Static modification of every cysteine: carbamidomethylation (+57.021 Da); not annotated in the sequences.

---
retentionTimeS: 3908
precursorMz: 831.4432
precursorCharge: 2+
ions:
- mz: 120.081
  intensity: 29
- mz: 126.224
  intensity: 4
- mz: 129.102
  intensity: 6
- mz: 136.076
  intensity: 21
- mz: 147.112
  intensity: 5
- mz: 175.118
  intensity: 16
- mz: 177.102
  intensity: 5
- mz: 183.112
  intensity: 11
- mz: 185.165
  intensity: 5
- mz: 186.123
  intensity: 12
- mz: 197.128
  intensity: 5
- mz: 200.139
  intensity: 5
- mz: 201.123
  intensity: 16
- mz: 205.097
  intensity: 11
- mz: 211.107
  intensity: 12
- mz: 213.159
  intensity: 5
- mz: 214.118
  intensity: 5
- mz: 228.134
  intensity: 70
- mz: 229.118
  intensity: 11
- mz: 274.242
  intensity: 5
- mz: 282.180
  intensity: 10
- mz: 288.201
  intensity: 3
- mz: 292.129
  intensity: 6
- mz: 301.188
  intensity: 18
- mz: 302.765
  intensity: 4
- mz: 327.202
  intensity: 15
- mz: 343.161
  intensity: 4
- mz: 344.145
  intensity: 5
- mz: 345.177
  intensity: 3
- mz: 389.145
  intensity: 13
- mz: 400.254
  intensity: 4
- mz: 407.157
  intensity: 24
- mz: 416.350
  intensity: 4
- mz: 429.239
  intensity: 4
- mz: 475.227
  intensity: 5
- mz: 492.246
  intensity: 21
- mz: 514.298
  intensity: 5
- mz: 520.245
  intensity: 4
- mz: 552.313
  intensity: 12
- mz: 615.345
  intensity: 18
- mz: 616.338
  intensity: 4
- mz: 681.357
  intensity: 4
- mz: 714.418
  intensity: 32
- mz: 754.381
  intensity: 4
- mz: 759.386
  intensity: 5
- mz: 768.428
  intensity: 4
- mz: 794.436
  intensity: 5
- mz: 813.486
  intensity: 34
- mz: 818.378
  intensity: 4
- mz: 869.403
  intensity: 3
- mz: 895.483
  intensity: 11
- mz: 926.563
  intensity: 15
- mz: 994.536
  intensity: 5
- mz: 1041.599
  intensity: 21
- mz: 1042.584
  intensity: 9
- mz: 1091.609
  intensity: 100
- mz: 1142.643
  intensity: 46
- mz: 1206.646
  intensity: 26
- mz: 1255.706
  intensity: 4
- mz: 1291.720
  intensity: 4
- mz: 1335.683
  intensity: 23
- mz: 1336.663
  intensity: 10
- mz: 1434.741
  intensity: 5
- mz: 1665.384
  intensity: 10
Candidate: FGSDITDLVVTNVGPK
Posterior probability: 0.99
Mods: none
Elemental formula: C74H120N18O25
Mass error: +2.8 ppm
Intensity explained: 39%
Bonds covered: 13 of 15
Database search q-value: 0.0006
Interpreted peaks: 1142.643 = y11 | 813.486 = y8 | 714.418 = y7 | 120.081 = immonium F | 407.157 = b4 | 1041.599 = y10 | 492.246 = a5 | 301.188 = y3 | 615.345 = y6 | 926.563 = y9 | 389.145 = b4-H2O | 205.097 = b2 | 129.102 = y1-H2O | 292.129 = b3 | 147.112 = y1 | 177.102 = a2 | 514.298 = y5 | 1255.706 = y12 | 520.245 = b5 | 400.254 = y4

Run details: This one is from Drosophila melanogaster. The sample: material: flight muscle. Proteolysis was carried out with trypsin. Mass spectrometer: Q Exactive HF. Fragmentation method: HCD.